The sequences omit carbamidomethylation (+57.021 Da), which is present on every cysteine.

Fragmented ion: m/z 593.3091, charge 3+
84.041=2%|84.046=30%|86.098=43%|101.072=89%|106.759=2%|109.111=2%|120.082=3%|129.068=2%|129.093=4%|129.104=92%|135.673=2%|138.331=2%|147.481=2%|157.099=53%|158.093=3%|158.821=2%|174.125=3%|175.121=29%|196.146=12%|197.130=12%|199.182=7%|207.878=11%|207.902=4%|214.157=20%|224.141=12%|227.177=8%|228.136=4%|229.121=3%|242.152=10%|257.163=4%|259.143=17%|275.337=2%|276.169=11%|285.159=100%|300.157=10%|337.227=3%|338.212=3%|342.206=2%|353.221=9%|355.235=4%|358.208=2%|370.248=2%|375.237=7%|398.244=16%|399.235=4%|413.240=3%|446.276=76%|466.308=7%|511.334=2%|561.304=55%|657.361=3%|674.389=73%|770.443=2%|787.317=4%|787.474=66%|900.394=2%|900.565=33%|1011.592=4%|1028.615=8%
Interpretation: no reliable match
Neutral mass: 1776.905 Da

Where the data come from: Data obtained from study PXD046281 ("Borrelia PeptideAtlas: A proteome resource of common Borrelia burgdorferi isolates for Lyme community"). Organism(s): Borreliella burgdorferi. Conditions of this sample: strain: B31; time: stationary phase; method: Q Exactive.